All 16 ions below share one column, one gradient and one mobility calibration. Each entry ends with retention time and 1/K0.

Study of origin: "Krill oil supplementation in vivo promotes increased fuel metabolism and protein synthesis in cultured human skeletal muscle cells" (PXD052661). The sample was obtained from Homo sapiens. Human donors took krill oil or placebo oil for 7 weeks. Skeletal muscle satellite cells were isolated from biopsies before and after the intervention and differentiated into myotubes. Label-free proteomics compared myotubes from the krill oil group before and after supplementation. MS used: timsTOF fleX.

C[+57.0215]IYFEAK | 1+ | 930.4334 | 17.9 min | 1.268
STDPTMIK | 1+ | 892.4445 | 11.5 min | 1.259
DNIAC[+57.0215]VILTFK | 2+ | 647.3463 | 46.6 min | 0.873
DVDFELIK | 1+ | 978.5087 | 34.1 min | 1.272
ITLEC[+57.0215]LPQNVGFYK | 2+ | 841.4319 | 38.0 min | 0.969
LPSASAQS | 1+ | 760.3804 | 10.3 min | 1.142
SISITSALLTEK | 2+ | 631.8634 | 34.0 min | 0.880
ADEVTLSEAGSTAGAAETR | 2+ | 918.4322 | 19.6 min | 1.018
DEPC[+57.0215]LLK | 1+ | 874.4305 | 18.4 min | 1.223
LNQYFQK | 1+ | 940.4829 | 13.0 min | 1.268
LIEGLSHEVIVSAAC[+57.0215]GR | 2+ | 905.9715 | 28.7 min | 1.056
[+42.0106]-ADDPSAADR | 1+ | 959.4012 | 9.5 min | 1.235
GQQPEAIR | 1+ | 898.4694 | 8.0 min | 1.237
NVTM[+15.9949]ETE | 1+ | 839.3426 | 7.8 min | 1.190
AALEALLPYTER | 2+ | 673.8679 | 36.3 min | 0.885
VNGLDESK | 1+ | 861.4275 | 7.8 min | 1.220